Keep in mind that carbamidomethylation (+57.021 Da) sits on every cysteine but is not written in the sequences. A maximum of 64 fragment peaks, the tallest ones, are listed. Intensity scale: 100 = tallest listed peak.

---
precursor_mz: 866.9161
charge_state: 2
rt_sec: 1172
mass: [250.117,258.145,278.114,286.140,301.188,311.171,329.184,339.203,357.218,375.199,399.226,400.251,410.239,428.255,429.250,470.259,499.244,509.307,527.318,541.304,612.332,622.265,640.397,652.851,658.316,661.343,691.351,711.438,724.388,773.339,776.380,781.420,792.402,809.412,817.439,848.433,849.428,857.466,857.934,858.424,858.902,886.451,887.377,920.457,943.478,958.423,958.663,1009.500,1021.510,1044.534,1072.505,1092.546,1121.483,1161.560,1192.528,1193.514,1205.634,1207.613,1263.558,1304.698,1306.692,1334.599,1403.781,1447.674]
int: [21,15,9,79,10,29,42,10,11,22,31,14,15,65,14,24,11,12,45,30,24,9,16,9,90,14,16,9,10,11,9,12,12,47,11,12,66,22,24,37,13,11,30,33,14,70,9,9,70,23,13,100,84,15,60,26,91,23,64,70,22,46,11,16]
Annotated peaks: y(6) = 658.316; y(10) = 1121.483; b(3) = 286.140; y(9) = 958.423; y(12) = 1263.558; y(11) = 1192.528; y(16)²⁺ = 809.412; y(13) = 1334.599; b(4) = 399.226; b(6) = 541.304; y(8) = 887.377; b(5) = 470.259; b(7) = 612.332; y(3) = 375.199; y(14) = 1447.674; a(3) = 258.145; y(7) = 773.339
Sequence: DAVIAAAYANDPADAER
Assignment confidence: high
Chemical formula: C73H113N21O28
Bonds covered: 11 of 16
Protein match: Peptidase M36 (BHS09_17545, A0AAE6G0A7)
Protein's organism: Myxococcus xanthus
Measured neutral mass: 1731.818 Da
Looks chimeric with: VASAVVIATAGTGAEMKR (2+), giving b(4) = 329.184; b(6) = 527.318; y(6) = 691.351; b(8) = 711.438; y(7) = 792.402; y(8) = 849.428; y(9) = 920.457; y(10) = 1021.510; y(11) = 1092.546; y(12) = 1205.634; y(13) = 1304.698

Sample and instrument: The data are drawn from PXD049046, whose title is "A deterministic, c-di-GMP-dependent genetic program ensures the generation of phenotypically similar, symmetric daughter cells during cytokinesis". Origin (species): Myxococcus xanthus. Sample conditions: material: cells; treatment: biotin 100 µM and cephalexin 35 µg/ml; time: 4 h; medium: 1% CTT liquid medium; extract: streptavidin enrichment of biotinylated proteins, on-bead tryptic digest. Proteolysis: trypsin. The instrument in this experiment was Orbitrap Exploris 480; ions were fragmented by HCD.